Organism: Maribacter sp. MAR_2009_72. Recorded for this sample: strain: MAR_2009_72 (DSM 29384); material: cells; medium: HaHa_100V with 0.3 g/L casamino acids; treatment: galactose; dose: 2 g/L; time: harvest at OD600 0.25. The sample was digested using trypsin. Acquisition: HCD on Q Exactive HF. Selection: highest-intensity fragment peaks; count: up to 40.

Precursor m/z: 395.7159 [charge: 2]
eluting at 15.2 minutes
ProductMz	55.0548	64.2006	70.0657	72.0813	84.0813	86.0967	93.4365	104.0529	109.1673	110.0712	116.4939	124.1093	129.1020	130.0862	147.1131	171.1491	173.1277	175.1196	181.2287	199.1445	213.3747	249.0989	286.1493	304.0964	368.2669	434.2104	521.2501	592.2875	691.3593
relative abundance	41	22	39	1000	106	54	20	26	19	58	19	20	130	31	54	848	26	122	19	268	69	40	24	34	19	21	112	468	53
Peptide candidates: {"VVASMQR": "almost certain, 99%"}
Theoretical neutral mass: 789.4167 Da
Error: +0.7 ppm
Matched intensity: 78%
Bond coverage: 4 of 6
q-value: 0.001
Observed mass: 789.417 Da
Order not fixed by the main ion series: S4-Q6
Annotated peaks: imm(V) = 72.0813, a2 = 171.1491, y5 = 592.2875, b2 = 199.1445, y1 = 175.1196, y4 = 521.2501, y6 = 691.3593, imm(M) = 104.0529, y2-NH3 = 286.1493